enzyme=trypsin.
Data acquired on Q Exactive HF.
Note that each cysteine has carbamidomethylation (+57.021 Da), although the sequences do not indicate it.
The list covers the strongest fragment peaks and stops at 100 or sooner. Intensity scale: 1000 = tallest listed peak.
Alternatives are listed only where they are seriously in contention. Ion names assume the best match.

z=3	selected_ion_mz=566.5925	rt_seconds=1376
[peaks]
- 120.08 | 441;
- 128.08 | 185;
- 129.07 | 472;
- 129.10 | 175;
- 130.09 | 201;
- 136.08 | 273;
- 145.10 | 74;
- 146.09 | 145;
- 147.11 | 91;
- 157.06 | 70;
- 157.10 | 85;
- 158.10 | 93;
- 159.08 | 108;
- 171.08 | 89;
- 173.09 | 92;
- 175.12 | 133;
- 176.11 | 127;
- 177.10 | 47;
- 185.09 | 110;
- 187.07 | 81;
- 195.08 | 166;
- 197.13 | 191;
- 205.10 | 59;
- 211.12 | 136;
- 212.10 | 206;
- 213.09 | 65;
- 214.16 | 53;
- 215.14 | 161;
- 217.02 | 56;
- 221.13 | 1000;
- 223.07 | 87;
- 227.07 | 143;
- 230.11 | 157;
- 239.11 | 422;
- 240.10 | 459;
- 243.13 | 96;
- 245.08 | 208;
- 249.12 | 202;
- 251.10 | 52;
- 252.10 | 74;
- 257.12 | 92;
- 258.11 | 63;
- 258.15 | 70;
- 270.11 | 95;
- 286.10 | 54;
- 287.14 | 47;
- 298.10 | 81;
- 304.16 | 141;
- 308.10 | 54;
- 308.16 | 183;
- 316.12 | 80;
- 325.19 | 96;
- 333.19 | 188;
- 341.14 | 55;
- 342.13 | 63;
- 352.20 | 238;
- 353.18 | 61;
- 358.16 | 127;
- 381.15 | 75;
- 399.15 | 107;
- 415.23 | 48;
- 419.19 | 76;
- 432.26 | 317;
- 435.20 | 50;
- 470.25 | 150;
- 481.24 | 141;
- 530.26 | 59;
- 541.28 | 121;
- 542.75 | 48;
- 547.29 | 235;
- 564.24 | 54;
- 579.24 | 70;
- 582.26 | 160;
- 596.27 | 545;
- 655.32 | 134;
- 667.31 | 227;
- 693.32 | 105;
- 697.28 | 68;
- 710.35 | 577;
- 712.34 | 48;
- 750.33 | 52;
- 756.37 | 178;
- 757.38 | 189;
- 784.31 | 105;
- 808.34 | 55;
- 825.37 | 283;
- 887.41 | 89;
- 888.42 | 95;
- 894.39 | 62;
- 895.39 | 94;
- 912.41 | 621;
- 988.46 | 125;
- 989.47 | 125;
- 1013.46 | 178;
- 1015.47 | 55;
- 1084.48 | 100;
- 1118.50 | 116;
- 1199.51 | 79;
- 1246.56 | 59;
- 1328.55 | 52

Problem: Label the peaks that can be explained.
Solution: y1 +K at 147.11, y3 +RE at 432.26, y4 +D at 547.29, y5 +Y at 710.35, y6 +D at 825.37, y7 +S at 912.41, y8 +T at 1013.46, y9 +A at 1084.48, y9++ at 542.75, y10 +D at 1199.51, y11 +E at 1328.55, b2 +QQ at 257.12, y1-H2O at 129.10, y1-NH3 at 130.09, y2-H2O at 258.15, y3-NH3 at 415.23, y4-NH3 at 530.26, y5-NH3 at 693.32, y6-NH3 at 808.34, y7-H2O at 894.39, y7-NH3 at 895.39, b2-H2O at 239.11, b2-NH3 at 240.10, b3-H2O at 352.20, b3-NH3 at 353.18, b4-H2O at 481.24, b5-H2O at 596.27, b6-H2O at 667.31, internal-EDA-H2O at 298.10, internal-EDA at 316.12, internal-IED at 358.16, internal-YDR at 435.20, internal-YDRE at 564.24, Imm-Y at 136.08

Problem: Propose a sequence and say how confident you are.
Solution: QQIEDATSDYDREK
Match probability: 0.99
Probably mixed in: TFTTQETMTNAHSAR, charge 3, m/z 565.93; its peaks: y1 at 175.12, b2 at 249.12, y3 at 333.19, y4 at 470.25, y5 at 541.28, y6 at 655.32, y7 at 756.37, y8 at 887.41, y9 at 988.46